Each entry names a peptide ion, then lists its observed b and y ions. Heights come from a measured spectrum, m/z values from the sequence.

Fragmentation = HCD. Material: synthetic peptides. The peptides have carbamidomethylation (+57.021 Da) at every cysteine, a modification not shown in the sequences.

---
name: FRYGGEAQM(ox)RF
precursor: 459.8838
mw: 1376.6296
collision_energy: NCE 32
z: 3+
mz: [166.086,235.115,262.634,291.145,299.144,304.177,322.187,334.663,355.666,391.185,455.214,467.240,469.223,524.262,581.283,597.281,606.783,615.788,668.318,710.326,781.363,797.361,909.421,911.404]
ab: [1830,63,40,270,623,1968,1676,482,846,427,60,460,5605,1392,7886,4861,283,206,2084,10000,1436,63,185,73]
ion: ["y1","y3^2","b4^2","b5^2","y4^2","b2","y2","y5^2","b6^2","b7^2","b8^2","b3","y3","b4","b5","y4","b10^2","y10^2","y5","b6","b7","y6","b8","y8"]

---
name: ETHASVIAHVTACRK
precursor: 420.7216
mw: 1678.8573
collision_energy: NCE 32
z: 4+
mz: [147.113,231.098,291.157,303.214,314.836,318.168,352.531,367.703,368.156,436.232,439.194,463.245,471.751,473.741,483.930,526.226,528.293,534.282,577.827,621.343,625.294,635.329,656.861,734.398,871.457,942.494]
ab: [952,264,2166,294,1007,1008,290,1582,797,7393,972,1964,6992,277,805,823,3425,2299,519,1108,699,10000,470,7212,716,541]
ion: ["y1","b2","y7^3","y2","y8^3","y5^2","y9^3","y6^2","b3","y7^2","b4","y3","y8^2","b9^2","y13^3","b5","y9^2","y4","y10^2","y11^2","b6","y5","y12^2","y6","y7","y8"]

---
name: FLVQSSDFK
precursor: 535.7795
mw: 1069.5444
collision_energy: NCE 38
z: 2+
mz: [147.113,261.160,294.181,496.240,583.272,711.331,810.399,923.483]
ab: [6909,7808,4897,1412,4832,4421,10000,1362]
ion: ["y1","b2","y2","y4","y5","y6","y7","y8"]

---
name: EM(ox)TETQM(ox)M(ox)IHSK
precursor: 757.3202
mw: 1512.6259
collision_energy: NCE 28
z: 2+
mz: [234.145,277.085,371.204,378.133,504.236,619.281,778.359,906.417,1007.465,1136.507,1237.555,1367.528]
ab: [6055,6079,8472,2673,2271,3611,3486,3955,10000,1964,4026,2174]
ion: ["y2","b2","y3","b3","y8^2","y10^2","y6","y7","y8","y9","y10","b11"]

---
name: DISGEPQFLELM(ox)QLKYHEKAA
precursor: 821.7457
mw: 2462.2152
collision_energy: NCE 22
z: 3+
mz: [161.092,229.118,289.187,316.150,373.172,418.230,502.214,599.267,738.879,795.421,868.956,932.985,981.511,1046.033,1074.543,1118.059]
ab: [71,2625,114,970,231,160,1530,127,231,336,279,539,10000,753,2407,8491]
ion: ["y2","b2","y3","b3","b4","y4","b5","b6","y12^2","y13^2","y14^2","y15^2","y16^2","y17^2","y18^2","y19^2"]

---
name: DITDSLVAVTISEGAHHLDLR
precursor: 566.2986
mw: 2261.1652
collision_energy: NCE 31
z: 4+
mz: [175.119,229.118,288.203,330.166,395.720,403.230,445.193,450.237,459.749,516.314,524.270,532.225,567.786,624.328,645.309,653.373,674.852,724.386,744.377,759.905,790.432,809.439,815.415,861.469,865.981,909.497,918.490,1047.533,1134.565,1247.649,1348.697]
ab: [1506,3501,9653,693,417,594,312,249,1304,386,1100,607,6289,3838,781,1890,10000,4597,916,9160,1246,4995,523,411,1301,1276,1214,655,2468,375,292]
ion: ["y1","b2","y2","b3","y6^2","y3","b4","y12^3","y8^2","y4","y9^2","b5","y10^2","y11^2","b6","y5","y12^2","y13^2","b7","y14^2","y6","y15^2","b8","y7","y16^2","y17^2","y8","y9","y10","y11","y12"]

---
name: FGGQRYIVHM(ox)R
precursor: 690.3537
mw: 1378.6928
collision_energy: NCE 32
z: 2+
mz: [175.119,205.097,262.119,322.154,390.177,459.213,529.780,546.278,558.282,603.298,671.366,822.426,834.429,921.494,1058.553,1205.588]
ab: [10000,977,1019,923,597,961,3142,2573,597,718,656,1621,1221,6699,3301,840]
ion: ["y1","b2","b3","y2","b4","y3","b9^2","b5","y4","b10^2","y5","b7","y6","b8","b9","b10"]

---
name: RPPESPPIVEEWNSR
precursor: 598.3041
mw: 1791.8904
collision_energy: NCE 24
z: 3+
mz: [175.119,262.151,281.640,284.148,332.674,346.162,376.194,381.201,410.683,437.743,460.217,480.257,487.277,551.798,562.273,565.285,567.289,613.812,616.320,664.341,691.316,709.359,766.381,820.358,874.478,919.427,973.547,1032.511,1102.589,1129.564,1231.632]
ab: [457,679,331,157,6782,137,2101,10000,405,2047,1708,358,3589,2729,5693,141,3049,1912,1401,516,5483,439,515,8149,9434,5913,2421,840,828,897,737]
ion: ["y1","y2","y4^2","b5^2","b6^2","y5^2","y3","b7^2","y6^2","b8^2","y7^2","b4","b9^2","b10^2","y4","y9^2","b5","y10^2","b11^2","b6","y5","b12^2","b13^2","y6","b8","y7","b9","y8","b10","y9","b11"]

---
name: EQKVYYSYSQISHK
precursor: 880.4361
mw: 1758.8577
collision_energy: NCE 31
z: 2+
mz: [147.113,258.108,284.172,371.204,386.203,484.288,485.272,531.251,648.335,699.378,751.886,807.383,862.442,949.474,1112.537,1275.600,1374.669]
ab: [305,2034,1481,2172,1238,572,4250,470,1078,1661,2256,1454,2559,4175,5991,10000,3425]
ion: ["y1","b2","y2","y3","b3","y4","b4","b8^2","b5","y6","y12^2","b13^2","y7","y8","y9","y10","y11"]